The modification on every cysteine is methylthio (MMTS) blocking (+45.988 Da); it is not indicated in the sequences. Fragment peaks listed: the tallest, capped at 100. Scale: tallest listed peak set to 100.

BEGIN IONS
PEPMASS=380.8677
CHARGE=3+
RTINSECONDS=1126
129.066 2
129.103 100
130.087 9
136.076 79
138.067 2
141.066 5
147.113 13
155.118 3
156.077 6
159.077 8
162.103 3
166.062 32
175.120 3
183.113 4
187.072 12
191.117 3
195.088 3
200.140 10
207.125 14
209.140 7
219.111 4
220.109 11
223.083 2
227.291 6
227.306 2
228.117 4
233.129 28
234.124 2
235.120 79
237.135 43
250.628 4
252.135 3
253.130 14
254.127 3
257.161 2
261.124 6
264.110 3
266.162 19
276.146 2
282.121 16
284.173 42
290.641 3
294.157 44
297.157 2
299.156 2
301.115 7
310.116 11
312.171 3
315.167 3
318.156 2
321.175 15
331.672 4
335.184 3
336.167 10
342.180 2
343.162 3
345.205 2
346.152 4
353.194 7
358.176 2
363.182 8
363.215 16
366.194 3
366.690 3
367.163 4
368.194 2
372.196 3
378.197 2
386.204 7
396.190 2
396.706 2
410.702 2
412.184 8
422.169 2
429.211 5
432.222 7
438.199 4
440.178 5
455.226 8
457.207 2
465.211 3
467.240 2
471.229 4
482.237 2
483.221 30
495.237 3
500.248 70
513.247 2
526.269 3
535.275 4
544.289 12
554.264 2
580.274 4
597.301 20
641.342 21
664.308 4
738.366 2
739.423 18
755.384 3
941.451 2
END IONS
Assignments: [(129.103, "y1-H2O"), (130.087, "y1-NH3"), (136.076, "imm(Y)"), (147.113, "y1"), (183.113, "b2-NH3"), (191.117, "y3²⁺"), (200.140, "b2"), (250.628, "b5²⁺"), (257.161, "b3"), (266.162, "y2-H2O"), (284.173, "y2"), (290.641, "b6-NH3²⁺"), (297.157, "internal KGE-H2O"), (299.156, "b6²⁺"), (301.115, "internal GEN"), (315.167, "internal KGE"), (321.175, "y5²⁺"), (358.176, "internal PYP"), (363.215, "y3-H2O"), (368.194, "b4-H2O"), (378.197, "y6²⁺"), (386.204, "b4"), (429.211, "b8²⁺"), (471.229, "y8²⁺"), (482.237, "b5-H2O"), (483.221, "b5-NH3"), (495.237, "internal PYPH"), (500.248, "b5"), (526.269, "y9-H2O²⁺"), (535.275, "y9²⁺"), (544.289, "y4"), (580.274, "b6-NH3"), (597.301, "b6"), (641.342, "y5"), (738.366, "y6-NH3"), (755.384, "y6"), (941.451, "y8")]
Ranking:
1) AKGENPYPHK (90%)
PTMs: none
Calculated mass: 1139.5724 Da
Error: +7.8 ppm
Explained intensity: 51%
Bonds covered: 9 of 9
Measured neutral mass: 1139.581 Da

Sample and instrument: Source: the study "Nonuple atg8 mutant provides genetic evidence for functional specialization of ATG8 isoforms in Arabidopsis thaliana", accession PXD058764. Species: Arabidopsis thaliana. Conditions of this sample: strain: Col-0; material: seedlings, 7-day-old; extract: streptavidin pull-down of biotinylated proteins, on-bead trypsin digest. Protease used: trypsin. These are HCD spectra acquired on Orbitrap Exploris 480.